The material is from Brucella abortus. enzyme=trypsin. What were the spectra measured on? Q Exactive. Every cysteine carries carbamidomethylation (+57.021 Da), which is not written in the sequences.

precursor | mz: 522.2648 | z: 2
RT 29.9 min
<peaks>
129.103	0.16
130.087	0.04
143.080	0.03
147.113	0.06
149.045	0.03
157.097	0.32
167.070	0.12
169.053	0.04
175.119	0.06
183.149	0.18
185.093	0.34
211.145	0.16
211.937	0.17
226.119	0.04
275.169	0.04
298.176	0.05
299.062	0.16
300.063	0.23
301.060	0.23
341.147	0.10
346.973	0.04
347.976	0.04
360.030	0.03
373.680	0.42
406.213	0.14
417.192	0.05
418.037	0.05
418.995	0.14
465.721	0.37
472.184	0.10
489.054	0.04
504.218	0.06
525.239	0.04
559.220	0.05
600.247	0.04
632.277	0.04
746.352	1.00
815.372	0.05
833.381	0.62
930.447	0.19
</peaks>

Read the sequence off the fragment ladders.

Precursor (2+) at m/z 522.2648: neutral mass 1042.515 Da.

y series (read from the C-terminus; start 19.018, water plus a proton):
y1 147.113: +128.095 = K
y2 275.169: +128.056 = Q
y3 406.213: +131.044 = M
y ion 746.352: +340.139 = a gap (residues unknown)
y ion 833.381: +87.029 = S
y ion 930.447: +97.066 = P
Remainder from the last y ion to MH+: 113.08 = L/I

With a proton (1.007) as the starting point, the b ladder from the N-terminus reads:
b2 211.145: +210.138 = a gap that fits L/I + P (order open)
b3 298.176: +87.031 = S

These steps get as far as LPS(340.139 Da)MQK, leaving the gaps open. L = Leu or Ile.

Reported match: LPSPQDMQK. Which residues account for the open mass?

340.139 = PQD (calculated 340.138)
Calculated mass 1042.512 Da; observed 1042.515 Da.

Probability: 99%
Peak identities: y1 at 147.113, y2 at 275.169, y3 at 406.213, y6 at 746.352, y6 2+ at 373.680, y7 at 833.381, y7 2+ at 417.192, y8 at 930.447, y8 2+ at 465.721, b2 at 211.145, b3 at 298.176, y1-H2O at 129.103, y1-NH3 at 130.087, y4-NH3 at 504.218, y5-NH3 at 632.277, y7-H2O at 815.372, a2 at 183.149, internal PS-CO at 157.097, internal PS at 185.093, internal PQ at 226.119, internal PQD at 341.147, internal PQDM at 472.184, internal PQDMQ at 600.247